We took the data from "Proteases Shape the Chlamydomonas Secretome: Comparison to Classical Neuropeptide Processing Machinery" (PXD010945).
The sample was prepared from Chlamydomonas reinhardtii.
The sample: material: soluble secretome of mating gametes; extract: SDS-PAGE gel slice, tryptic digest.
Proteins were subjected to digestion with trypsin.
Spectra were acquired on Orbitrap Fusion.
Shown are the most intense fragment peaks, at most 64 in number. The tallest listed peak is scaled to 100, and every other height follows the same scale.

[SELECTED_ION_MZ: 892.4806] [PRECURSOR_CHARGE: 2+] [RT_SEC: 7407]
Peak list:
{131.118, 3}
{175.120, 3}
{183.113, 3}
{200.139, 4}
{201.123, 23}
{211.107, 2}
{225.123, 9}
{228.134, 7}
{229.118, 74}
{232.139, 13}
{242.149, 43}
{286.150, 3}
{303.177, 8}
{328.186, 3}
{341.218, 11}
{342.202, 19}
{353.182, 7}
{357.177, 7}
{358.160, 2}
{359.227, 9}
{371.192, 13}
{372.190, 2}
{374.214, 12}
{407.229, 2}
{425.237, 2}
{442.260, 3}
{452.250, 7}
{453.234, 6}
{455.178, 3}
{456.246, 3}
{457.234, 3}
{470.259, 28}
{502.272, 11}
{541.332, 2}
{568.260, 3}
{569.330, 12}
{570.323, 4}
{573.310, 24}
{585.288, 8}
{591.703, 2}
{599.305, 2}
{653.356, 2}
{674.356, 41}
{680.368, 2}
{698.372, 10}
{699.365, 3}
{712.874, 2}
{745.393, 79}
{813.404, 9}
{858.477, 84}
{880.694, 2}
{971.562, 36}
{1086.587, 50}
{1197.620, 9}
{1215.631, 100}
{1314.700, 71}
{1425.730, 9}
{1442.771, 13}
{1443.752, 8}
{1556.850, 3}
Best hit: VELQVEDIIATAQAAGR
Est. probability: 0.99
Modifications: none; Calculated monoisotopic mass: 1782.9476 Da; Intensity explained: 90%; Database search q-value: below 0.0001; From protein: 3'(2'),5'-bisphosphate nucleotidase 1 (CHLRE_08g376100v5, A0A2K3DHQ7); Protein positions: 24-40; Measured neutral mass: 1782.947 Da; Residues the ladder does not order: V1-E2
What each peak is: 175.120 (y1) | 232.139 (y2) | 303.177 (y3) | 374.214 (y4) | 502.272 (y5) | 573.310 (y6) | 674.356 (y7) | 745.393 (y8) | 858.477 (y9) | 971.562 (y10) | 1086.587 (y11) | 1215.631 (y12) | 1314.700 (y13) | 229.118 (b2) | 342.202 (b3) | 470.259 (b4) | 569.330 (b5) | 698.372 (b6) | 813.404 (b7) | 286.150 (y3-NH3) | 1197.620 (y12-H2O) | 1425.730 (y14-NH3) | 712.874 (y14-H2O²⁺) | 211.107 (b2-H2O) | 452.250 (b4-H2O) | 453.234 (b4-NH3) | 201.123 (a2) | 541.332 (a5) | 200.139 (internal QV-CO) | 228.134 (internal QV) | 242.149 (internal LQ) | 341.218 (internal LQV) | 353.182 (internal ELQ-H2O) | 357.177 (internal QVE) | 358.160 (internal EDI) | 371.192 (internal ELQ) | 372.190 (internal ATAQ)